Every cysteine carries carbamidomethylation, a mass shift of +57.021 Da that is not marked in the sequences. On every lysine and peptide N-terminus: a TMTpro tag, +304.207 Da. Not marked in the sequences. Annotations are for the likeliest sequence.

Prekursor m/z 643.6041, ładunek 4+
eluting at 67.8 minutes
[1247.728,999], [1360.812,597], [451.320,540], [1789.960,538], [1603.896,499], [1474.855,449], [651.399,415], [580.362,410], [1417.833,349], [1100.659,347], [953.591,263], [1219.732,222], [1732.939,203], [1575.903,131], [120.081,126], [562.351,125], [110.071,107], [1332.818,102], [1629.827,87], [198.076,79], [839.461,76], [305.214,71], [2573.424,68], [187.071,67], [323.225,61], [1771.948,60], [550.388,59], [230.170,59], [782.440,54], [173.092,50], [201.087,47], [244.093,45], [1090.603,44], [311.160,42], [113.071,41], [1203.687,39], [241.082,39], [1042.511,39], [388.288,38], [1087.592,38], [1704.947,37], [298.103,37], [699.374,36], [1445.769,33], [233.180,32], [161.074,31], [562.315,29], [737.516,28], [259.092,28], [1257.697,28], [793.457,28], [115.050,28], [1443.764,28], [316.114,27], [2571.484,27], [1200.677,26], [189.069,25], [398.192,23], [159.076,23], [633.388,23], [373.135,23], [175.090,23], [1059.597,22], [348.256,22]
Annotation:
115.050 → int GG
120.081 → immonium F
159.076 → int GE-CO
161.074 → int GM-CO
173.092 → int AE-CO
187.071 → int GE
189.069 → int GM
201.087 → int AE
241.082 → int EE-H2O
244.093 → int GGE
259.092 → int EE
298.103 → int GEE-H2O
305.214 → cleaved tag
316.114 → int GEE
373.135 → int GGEE
451.320 → y1+
562.351 → y2-H2O+
580.362 → y2+
633.388 → y3-H2O+
651.399 → y3+
737.516 → b1+
782.440 → y4+
839.461 → y5+
953.591 → b3+
1100.659 → b4+
1219.732 → a5+
1247.728 → b5+
1332.818 → a6+
1360.812 → b6+
1417.833 → b7+
1474.855 → b8+
1575.903 → a9+
1603.896 → b9+
1704.947 → a10+
1732.939 → b10+
1771.948 → b11-H2O+
1789.960 → b11+
Proposed peptide: KTDFFIGGEEGMAEK, almost certain
Mods: only the fixed ones; Formula: C97[13C]21H186N20[15N]6O34S; Matched intensity: 86%; Cleavages seen: 13 of 14; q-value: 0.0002; Source protein: Nuclear migration protein nudC (Nudc, Q63525); Position in protein: 39-53; Organism: Rattus norvegicus

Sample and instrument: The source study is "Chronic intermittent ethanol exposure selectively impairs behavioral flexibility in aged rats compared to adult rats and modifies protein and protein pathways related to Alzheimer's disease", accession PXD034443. The biological source of the sample is Rattus norvegicus. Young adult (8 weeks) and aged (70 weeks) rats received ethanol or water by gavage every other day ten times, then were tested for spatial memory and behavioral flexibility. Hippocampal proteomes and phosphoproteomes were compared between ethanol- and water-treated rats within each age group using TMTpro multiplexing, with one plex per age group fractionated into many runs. Experimental condition: material: hippocampus; time: aged (70 weeks old at start); tmt mix: ethanol gavage and water gavage rats; fraction: 17. The proteins had been digested by trypsin. Measured on Q Exactive HF.